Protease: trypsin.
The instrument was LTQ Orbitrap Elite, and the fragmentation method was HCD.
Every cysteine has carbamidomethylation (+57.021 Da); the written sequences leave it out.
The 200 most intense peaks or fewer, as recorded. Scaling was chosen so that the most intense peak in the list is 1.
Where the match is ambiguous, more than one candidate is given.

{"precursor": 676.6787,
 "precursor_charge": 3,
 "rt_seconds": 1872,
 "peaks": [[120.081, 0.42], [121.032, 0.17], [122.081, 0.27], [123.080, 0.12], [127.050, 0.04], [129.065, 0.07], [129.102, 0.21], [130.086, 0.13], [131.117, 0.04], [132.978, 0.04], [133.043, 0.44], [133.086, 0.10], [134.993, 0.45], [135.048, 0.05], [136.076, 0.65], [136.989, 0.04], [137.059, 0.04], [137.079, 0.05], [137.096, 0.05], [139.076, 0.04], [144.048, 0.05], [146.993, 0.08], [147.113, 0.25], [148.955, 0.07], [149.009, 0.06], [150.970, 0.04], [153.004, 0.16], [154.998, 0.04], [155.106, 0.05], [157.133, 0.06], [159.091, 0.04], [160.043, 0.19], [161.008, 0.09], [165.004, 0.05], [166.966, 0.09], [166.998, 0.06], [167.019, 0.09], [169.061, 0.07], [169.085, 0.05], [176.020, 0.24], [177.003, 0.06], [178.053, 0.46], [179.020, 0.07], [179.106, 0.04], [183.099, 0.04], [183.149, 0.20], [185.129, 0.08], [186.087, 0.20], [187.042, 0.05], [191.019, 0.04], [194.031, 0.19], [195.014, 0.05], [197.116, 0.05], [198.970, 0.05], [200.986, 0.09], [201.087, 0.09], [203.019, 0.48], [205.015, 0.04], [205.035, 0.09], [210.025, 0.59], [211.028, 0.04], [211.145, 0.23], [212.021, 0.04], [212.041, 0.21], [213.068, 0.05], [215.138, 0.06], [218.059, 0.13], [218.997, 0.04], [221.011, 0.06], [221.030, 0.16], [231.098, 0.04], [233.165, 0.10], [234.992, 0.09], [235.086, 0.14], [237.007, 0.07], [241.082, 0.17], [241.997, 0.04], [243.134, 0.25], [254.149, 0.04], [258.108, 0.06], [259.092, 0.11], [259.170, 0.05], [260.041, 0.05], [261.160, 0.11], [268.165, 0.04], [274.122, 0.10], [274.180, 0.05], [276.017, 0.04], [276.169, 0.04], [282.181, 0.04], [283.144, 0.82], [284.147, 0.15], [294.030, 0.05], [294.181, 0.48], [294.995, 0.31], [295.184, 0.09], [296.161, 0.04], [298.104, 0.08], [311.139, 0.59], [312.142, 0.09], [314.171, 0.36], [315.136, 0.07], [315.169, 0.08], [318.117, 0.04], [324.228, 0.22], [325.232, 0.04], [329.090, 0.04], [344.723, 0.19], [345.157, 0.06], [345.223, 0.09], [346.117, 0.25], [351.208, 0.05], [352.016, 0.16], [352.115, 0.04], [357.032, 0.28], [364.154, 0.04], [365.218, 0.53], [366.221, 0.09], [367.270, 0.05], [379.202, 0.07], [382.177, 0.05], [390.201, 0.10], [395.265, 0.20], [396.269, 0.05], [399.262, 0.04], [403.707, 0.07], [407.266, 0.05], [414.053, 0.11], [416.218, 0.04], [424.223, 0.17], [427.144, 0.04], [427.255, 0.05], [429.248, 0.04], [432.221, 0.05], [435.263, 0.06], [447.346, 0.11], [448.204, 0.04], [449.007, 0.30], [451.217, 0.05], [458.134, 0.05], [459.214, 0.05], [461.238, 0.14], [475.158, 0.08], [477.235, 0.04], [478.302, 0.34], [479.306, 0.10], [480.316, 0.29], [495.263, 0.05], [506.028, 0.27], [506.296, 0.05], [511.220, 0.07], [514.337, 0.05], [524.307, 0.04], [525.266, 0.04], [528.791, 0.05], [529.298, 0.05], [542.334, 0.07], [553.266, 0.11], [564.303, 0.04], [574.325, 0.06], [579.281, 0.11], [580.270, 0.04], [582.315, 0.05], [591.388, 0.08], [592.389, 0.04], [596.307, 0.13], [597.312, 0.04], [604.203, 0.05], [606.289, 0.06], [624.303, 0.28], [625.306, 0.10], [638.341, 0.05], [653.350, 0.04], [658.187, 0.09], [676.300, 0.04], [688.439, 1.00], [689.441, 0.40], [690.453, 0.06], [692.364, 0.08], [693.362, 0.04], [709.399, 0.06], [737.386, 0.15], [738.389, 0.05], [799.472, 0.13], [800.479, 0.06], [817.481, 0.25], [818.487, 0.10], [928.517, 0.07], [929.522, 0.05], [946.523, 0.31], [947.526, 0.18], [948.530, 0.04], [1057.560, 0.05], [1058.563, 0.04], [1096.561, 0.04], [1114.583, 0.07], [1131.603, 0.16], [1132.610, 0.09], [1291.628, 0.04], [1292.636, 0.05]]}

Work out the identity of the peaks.
y1 +K = 147.11, y2 +F = 294.18, y3 +A = 365.22, y4 +L = 478.30, y5 +L = 591.39, y6 +P = 688.44, y6^2+ = 344.72, y7 +E = 817.48, y8 +E = 946.52, y10 +GQ = 1131.60, y11 +C = 1291.63, b2 +YF = 311.14, b3 +L = 424.22, b4 +E = 553.27, b5 +A = 624.30, b6 +L = 737.39, y1-H2O = 129.10, y1-NH3 = 130.09, y2-H2O = 276.17, y7-H2O = 799.47, y8-H2O = 928.52, y9-NH3 = 1057.56, y9-H2O^2+ = 528.79, y10-NH3 = 1114.58, b5-H2O = 606.29, a2 = 283.14, a5 = 596.31, internal LEA-H2O = 296.16, internal LEA = 314.17, internal PLL = 324.23, internal ALC = 345.16, internal CGQ = 346.12, internal FLE = 390.20, internal PLLA = 395.27, internal LEAL = 427.26, internal FLEA = 461.24, internal CGQE = 475.16, internal PLLAF = 542.33, F immonium = 120.08, C(cam) immonium = 133.04, Y immonium = 136.08, Y immonium isotope = 137.08, a2 isotope = 284.15, y2 isotope = 295.18, b2 isotope = 312.14, internal PLL isotope = 325.23, y6^2+ isotope = 345.22, y3 isotope = 366.22, internal PLLA isotope = 396.27, y4 isotope = 479.31, y9-H2O^2+ isotope = 529.30, y5 isotope = 592.39, a5 isotope = 597.31, b5 isotope = 625.31, y6 isotope = 689.44, b6 isotope = 738.39, y7-H2O isotope = 800.48, y7 isotope = 818.49, y8-H2O isotope = 929.52, y8 isotope = 947.53, y8 2nd isotope = 948.53, y9-NH3 isotope = 1058.56, y10 isotope = 1132.61, y11 isotope = 1292.64

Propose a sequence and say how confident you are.
YFLEALCGQEEPLLAFK
Probability: 99%
Next best: nothing close

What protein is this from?
Telomerase-binding protein EST1A (Smg6, P61406), residues 1132 to 1148.

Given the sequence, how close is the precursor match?
The error is +3.4 ppm relative to the theoretical m/z of 676.6764.

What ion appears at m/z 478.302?
Peak m/z 478.302 -> y4: the last 4 residues (LAFK), charge 1+.

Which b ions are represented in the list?
b2, b3, b4, b5 and b6.